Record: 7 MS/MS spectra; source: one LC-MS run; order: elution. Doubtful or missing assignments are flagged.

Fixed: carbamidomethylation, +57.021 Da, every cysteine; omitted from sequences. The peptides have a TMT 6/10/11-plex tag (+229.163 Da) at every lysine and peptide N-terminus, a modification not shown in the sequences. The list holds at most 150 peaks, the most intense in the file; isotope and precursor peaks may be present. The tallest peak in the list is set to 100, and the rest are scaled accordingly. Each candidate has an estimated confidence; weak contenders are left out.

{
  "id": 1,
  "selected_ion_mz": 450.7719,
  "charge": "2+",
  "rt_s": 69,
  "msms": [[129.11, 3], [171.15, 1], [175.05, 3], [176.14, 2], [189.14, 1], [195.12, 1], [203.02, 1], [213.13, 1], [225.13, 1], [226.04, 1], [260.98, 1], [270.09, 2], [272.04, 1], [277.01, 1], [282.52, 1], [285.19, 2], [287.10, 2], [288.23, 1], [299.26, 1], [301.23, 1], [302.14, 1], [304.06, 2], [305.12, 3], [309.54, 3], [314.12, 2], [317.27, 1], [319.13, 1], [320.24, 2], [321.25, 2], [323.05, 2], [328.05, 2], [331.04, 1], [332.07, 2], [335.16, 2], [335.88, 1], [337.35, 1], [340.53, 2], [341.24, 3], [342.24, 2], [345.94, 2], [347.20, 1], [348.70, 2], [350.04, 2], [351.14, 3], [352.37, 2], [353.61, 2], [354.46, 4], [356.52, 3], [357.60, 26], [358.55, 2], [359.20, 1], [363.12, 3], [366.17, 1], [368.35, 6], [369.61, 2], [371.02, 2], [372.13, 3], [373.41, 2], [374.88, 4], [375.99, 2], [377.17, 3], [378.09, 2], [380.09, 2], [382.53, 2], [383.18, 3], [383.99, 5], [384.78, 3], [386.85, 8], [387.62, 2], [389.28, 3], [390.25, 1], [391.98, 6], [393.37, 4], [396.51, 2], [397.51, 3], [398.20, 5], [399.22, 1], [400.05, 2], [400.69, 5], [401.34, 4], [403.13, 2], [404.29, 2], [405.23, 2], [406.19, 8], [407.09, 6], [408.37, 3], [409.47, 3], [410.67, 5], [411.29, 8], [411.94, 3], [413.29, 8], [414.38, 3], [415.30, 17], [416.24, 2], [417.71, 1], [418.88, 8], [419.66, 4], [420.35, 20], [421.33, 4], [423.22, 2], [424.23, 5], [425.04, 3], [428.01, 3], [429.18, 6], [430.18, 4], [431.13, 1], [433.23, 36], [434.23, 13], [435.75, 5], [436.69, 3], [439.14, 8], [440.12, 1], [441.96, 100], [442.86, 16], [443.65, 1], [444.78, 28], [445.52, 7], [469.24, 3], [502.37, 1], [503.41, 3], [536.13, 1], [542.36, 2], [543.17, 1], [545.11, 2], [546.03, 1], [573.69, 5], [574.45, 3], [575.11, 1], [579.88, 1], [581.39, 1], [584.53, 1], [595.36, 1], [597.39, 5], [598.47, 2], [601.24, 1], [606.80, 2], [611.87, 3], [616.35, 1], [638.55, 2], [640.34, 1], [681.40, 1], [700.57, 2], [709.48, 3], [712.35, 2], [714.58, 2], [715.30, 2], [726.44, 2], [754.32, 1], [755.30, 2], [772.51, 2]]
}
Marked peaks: nothing assigned
Hits: unidentified

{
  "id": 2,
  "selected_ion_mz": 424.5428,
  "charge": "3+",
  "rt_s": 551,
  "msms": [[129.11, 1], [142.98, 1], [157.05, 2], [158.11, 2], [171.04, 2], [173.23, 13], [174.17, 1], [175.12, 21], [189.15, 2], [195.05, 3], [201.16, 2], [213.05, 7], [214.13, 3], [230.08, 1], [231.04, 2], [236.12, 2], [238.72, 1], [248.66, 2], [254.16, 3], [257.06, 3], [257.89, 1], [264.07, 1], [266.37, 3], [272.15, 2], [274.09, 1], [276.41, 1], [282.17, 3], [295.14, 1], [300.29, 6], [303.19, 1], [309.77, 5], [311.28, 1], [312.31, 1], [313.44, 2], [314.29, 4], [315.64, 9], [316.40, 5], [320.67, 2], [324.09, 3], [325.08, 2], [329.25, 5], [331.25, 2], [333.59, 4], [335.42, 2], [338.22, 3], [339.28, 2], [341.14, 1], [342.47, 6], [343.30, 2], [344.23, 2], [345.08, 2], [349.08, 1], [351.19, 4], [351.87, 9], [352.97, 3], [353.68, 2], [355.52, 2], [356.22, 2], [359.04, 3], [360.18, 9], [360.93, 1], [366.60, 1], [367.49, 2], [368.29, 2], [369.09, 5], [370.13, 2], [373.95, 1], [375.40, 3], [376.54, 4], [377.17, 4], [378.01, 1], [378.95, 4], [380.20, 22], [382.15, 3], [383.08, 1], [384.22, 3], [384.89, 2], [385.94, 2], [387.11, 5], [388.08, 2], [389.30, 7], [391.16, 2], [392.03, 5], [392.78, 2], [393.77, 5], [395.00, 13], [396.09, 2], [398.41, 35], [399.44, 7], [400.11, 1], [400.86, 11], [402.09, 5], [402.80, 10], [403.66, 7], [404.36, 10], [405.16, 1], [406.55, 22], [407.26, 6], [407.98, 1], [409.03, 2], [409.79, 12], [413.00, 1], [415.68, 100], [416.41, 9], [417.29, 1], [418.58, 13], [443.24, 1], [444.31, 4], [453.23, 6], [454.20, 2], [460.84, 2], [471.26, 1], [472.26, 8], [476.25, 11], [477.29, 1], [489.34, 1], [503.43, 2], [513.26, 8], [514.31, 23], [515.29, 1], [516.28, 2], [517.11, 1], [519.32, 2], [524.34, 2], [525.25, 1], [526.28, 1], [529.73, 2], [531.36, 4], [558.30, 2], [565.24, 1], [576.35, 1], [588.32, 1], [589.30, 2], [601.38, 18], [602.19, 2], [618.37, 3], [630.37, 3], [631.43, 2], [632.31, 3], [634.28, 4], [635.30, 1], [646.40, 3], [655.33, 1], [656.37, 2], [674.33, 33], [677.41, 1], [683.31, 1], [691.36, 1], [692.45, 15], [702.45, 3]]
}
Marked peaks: nothing assigned
Hits: no confident match

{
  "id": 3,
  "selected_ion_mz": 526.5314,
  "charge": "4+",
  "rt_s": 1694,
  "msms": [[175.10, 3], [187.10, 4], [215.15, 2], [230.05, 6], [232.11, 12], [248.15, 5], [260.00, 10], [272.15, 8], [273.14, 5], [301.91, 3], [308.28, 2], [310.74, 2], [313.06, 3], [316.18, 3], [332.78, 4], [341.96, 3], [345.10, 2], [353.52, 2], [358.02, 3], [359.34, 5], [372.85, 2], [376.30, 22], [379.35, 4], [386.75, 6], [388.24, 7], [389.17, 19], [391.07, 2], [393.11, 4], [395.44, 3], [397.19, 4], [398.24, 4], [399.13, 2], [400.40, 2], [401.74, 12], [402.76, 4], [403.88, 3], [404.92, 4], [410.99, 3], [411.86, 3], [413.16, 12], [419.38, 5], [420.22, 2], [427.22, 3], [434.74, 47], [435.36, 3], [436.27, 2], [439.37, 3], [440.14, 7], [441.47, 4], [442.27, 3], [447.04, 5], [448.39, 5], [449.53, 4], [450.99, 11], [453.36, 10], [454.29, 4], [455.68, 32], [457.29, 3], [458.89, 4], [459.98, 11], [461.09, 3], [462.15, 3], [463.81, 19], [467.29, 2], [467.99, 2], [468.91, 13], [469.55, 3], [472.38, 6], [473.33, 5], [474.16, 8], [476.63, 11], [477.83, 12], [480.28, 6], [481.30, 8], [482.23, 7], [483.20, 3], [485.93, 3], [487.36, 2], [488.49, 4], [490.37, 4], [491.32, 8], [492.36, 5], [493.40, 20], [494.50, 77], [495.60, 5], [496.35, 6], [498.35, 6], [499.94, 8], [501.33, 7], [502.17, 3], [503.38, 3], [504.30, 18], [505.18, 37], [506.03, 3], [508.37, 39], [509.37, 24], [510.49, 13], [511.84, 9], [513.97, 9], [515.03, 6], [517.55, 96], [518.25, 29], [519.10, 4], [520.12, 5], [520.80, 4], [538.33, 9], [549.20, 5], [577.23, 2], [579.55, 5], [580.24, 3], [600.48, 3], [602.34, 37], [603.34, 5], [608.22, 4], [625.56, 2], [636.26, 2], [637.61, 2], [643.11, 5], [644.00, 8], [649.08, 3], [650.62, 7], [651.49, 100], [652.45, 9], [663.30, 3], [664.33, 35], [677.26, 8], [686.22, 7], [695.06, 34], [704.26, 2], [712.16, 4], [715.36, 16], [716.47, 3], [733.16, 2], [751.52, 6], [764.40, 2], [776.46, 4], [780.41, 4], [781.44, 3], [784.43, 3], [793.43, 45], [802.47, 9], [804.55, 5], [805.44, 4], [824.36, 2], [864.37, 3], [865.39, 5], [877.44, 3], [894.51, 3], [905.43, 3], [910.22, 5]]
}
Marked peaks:
  175.10 y1+ +R
  538.33 y6++
  651.49 y8++ +PE
  434.74 y8+++
  695.06 y9++ +S
  463.81 y9+++
  602.34 b3+ +DEQ
  715.36 b4+ +L
  802.47 b5+ +S
  644.00 b9++ or b12+++
  603.34 b3+ M+1
  716.47 b4+ M+1
Hits:
  DEQLSPEEEEKRR (prob. 80%)

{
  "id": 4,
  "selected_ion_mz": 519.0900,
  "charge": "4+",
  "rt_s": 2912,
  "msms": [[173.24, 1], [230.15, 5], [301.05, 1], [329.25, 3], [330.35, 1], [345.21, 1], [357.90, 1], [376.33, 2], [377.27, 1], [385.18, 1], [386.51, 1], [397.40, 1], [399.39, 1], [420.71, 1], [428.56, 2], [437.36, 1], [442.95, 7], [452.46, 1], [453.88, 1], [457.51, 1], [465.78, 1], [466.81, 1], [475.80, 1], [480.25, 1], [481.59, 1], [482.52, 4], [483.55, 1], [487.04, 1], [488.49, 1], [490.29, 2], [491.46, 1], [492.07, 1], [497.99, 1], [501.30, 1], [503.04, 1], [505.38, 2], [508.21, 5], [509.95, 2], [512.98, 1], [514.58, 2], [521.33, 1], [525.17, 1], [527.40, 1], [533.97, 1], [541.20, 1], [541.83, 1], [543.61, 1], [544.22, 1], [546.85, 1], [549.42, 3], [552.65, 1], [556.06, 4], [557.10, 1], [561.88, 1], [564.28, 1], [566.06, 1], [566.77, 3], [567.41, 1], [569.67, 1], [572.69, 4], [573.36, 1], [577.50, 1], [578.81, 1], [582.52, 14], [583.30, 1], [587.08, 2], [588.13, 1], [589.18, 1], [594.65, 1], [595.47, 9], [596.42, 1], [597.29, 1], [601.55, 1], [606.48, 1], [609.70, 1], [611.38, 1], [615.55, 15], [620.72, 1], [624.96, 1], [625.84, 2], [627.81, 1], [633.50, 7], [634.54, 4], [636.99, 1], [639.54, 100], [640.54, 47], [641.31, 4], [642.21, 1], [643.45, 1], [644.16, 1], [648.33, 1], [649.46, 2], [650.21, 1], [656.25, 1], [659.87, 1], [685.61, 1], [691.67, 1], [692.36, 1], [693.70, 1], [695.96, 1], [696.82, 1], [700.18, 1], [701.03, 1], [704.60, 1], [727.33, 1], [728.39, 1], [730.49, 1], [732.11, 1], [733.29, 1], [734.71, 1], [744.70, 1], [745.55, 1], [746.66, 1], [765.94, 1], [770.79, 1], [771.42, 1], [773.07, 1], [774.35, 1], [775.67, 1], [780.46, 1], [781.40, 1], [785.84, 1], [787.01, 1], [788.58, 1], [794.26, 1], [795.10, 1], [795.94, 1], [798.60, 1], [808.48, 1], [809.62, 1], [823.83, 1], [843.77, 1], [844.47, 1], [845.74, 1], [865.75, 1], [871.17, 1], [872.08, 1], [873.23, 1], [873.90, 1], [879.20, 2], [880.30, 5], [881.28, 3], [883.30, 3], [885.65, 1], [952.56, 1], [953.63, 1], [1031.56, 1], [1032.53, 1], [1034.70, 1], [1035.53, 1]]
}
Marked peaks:
  595.47 y6++
  549.42 y8+++ +VK
  582.52 y9+++ +V
  329.25 b1+ +V
  442.95 b4++ +VVK
  556.06 b6++ +PE
Hits:
  VVVKPEKTEK (prob. 80%)

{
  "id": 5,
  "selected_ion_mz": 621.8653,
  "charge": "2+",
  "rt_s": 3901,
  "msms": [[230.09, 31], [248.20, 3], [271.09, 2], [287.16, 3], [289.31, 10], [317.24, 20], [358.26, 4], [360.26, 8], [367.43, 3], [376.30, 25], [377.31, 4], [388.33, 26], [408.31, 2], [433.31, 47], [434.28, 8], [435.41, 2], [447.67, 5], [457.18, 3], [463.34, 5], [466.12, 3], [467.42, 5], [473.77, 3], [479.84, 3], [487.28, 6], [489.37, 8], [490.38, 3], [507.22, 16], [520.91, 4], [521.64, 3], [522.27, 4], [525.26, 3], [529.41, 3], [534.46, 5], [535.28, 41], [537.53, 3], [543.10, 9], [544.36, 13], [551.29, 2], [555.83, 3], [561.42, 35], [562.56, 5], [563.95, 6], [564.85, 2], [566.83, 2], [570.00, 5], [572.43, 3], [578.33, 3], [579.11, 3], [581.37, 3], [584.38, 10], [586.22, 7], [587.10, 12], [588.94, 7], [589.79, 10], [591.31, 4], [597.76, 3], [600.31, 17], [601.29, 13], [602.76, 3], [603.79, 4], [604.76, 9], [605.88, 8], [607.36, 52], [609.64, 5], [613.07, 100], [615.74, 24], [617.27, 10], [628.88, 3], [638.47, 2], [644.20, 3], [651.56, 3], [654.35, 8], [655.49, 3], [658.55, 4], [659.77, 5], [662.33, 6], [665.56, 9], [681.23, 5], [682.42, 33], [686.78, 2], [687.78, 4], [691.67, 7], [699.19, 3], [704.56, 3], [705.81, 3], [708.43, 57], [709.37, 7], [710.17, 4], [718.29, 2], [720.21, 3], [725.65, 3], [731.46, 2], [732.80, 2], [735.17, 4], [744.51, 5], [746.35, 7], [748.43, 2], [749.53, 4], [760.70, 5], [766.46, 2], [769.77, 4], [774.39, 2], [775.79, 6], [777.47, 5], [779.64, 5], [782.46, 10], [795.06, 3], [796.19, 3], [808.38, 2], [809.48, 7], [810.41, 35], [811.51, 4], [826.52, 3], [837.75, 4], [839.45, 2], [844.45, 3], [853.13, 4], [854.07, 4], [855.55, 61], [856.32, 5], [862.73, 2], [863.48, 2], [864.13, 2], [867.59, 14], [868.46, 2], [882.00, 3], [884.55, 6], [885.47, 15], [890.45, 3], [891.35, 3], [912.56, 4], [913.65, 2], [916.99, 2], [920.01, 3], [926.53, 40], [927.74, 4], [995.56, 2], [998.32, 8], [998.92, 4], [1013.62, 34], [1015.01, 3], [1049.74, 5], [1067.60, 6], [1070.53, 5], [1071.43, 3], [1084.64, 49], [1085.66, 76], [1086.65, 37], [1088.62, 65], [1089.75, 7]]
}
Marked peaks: nothing assigned
Hits: unassigned

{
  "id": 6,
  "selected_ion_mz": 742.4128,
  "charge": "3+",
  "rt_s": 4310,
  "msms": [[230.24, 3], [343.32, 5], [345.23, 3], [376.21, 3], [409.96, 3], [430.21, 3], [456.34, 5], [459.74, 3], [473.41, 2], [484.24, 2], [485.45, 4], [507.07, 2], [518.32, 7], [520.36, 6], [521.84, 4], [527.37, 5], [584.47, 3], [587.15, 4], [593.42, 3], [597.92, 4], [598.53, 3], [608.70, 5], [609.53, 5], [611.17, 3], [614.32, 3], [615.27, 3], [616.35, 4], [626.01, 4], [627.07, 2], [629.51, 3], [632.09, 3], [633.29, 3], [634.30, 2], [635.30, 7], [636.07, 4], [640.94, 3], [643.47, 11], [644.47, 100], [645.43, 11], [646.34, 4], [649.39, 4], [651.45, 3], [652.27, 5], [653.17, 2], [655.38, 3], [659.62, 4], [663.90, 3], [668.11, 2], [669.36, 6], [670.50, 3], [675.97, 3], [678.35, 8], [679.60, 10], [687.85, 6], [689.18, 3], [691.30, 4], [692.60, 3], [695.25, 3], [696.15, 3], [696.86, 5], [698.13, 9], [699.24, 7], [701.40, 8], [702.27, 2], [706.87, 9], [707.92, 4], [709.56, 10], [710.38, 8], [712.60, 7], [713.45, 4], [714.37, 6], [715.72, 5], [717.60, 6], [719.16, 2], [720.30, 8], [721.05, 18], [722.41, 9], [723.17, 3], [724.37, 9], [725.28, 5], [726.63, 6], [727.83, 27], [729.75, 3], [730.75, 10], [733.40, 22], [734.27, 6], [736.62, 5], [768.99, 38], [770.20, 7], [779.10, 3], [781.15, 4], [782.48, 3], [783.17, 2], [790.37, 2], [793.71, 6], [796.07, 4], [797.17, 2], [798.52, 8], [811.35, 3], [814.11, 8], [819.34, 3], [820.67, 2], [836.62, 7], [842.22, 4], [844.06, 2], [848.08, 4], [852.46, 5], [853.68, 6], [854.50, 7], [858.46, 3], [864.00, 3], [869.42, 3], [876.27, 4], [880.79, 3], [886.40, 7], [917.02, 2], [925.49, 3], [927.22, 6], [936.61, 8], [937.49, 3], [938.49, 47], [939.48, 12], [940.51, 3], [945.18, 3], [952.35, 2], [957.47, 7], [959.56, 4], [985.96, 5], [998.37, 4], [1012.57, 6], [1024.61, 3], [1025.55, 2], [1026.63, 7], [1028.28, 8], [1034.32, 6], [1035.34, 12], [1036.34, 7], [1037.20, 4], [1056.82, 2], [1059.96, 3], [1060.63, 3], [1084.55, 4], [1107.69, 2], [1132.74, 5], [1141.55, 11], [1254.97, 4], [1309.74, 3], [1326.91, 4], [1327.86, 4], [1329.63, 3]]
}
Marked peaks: nothing assigned
Hits: no reliable match

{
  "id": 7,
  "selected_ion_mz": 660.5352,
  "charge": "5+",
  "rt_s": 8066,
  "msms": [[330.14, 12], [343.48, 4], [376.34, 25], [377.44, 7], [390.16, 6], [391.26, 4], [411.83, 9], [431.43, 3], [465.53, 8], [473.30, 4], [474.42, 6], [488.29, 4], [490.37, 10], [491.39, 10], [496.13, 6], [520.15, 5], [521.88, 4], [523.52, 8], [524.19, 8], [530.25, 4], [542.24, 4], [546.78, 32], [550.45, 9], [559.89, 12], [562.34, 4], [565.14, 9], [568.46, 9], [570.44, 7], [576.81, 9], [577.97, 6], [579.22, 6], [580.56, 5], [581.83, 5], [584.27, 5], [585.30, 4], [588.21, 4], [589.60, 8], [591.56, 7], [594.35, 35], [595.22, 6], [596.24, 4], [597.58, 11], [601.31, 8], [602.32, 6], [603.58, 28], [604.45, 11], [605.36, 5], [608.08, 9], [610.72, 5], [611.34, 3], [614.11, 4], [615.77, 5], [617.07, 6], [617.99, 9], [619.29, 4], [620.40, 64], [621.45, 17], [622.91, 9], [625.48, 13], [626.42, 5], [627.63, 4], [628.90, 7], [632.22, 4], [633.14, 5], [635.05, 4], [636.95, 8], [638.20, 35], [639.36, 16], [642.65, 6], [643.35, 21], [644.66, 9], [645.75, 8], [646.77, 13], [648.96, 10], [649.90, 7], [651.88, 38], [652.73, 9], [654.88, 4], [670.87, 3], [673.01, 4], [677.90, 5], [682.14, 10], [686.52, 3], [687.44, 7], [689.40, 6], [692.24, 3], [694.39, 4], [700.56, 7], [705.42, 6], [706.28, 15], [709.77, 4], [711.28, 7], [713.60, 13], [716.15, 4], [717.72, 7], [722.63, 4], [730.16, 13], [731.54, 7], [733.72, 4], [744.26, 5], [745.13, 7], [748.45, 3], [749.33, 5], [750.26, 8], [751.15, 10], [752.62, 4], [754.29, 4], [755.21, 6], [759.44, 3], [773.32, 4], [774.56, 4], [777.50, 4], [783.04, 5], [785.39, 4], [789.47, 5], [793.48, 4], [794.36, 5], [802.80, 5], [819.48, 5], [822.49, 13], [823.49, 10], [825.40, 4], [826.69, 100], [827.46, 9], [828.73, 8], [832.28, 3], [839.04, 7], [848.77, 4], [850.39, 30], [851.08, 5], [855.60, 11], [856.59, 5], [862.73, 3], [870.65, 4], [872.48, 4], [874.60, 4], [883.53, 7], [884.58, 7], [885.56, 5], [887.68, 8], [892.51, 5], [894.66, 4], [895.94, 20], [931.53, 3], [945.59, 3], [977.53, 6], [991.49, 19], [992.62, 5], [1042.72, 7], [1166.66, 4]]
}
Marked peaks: nothing assigned
Hits: unknown

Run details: The biological source of the sample is Homo sapiens. Experimental condition: fraction: 2. Peptides were generated by digestion with trypsin. Spectra from Orbitrap Fusion Lumos, fragmentation method CID. Fragment m/z values are accurate only to about 0.5.